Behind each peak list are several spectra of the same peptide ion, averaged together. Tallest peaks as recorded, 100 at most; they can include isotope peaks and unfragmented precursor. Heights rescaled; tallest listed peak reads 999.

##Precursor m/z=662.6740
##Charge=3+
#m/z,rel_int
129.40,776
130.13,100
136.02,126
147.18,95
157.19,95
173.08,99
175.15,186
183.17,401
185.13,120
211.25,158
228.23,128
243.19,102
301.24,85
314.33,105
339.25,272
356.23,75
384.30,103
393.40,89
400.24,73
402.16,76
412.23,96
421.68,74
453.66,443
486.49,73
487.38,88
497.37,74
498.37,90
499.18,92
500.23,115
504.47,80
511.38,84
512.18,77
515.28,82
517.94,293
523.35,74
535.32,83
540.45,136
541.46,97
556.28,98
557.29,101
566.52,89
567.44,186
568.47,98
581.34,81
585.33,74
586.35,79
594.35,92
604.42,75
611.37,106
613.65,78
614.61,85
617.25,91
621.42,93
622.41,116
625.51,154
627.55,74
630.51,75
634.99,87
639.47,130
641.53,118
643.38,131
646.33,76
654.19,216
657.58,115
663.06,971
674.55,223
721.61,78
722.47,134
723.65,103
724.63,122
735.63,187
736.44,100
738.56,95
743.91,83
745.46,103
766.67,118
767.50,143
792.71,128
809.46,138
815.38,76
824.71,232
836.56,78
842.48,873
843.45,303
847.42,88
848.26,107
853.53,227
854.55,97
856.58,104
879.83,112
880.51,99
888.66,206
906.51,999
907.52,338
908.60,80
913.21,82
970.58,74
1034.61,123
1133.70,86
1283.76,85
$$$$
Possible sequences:
1. PLQNSVVDVKPSGNSAAM(ox)R (confidence 99%)
Mods: oxidation on M18 | Share of listed intensity explained: 35% | Bond coverage: 14 of 18
Fragment annotation: y9 or b18^2+ at 906.51 | y9^2+ at 453.66 | a2 at 183.17 | y10^2+ at 517.94 | b3 at 339.25 | b8 at 853.53 | y13^2+ at 674.55 | y17^2+ at 888.66 | y1 at 175.15 | y11^2+ at 567.44 | b2 at 211.25 | y15^2+ at 767.50 | y8 at 809.46 | b5 at 540.45 | y7 at 722.47 | b6 at 639.47 | y10 at 1034.61 | b6-17 at 622.41 | b8 M+1 at 854.55 | y1-18 at 157.19 | b7 at 738.56 | b6-18 at 621.42 | y3 at 393.40 | y11 at 1133.70 | b7-17 at 721.61 | b8-17 at 836.56 | y18^3+ at 630.51 | b5-17 at 523.35

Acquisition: Sample from Zea mays. MS/MS fragmentation: HCD. Fragment tolerance: 0.5 m/z.